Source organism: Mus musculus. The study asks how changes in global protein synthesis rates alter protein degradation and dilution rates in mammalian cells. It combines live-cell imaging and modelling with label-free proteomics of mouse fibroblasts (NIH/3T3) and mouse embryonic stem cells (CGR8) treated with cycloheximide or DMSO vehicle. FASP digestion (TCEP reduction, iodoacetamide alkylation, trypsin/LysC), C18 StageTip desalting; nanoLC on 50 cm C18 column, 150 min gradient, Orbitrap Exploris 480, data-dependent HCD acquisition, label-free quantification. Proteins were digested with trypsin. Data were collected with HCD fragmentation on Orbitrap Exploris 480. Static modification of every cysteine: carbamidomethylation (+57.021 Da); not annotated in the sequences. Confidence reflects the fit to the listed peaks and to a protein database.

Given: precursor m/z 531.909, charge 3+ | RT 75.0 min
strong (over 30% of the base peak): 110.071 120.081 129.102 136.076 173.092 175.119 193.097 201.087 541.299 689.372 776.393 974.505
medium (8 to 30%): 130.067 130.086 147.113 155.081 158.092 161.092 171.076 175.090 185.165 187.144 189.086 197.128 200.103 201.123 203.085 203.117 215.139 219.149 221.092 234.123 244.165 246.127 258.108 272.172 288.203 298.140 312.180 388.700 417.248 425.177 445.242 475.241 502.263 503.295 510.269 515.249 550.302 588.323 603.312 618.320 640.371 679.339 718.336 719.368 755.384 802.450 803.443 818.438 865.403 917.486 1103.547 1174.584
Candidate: MAFMAATDHSDQLR 90%
Molecular formula: C66H104N20O22S2
Matched intensity: 22%
Bond coverage: 5 of 13
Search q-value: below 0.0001
Source protein: HEAT repeat-containing protein 5A (Heatr5a, Q5PRF0)
Fragment assignments:
110.071: imm(H)
120.081: imm(F)
158.092: y1-17
175.090: a2
175.119: y1
203.085: b2
288.203: y2
425.177: ATDH internal
618.320: y5
755.384: y6
Probable co-eluting peptide: AEGYAEGDLTLYHR/3 at m/z 532.26, with b2 201.087, b3 258.108, y2 312.180, y3 475.241, y4 588.323, y5 689.372, y6 802.450, y7 917.486, y8 974.505, y9 1103.547, y10 1174.584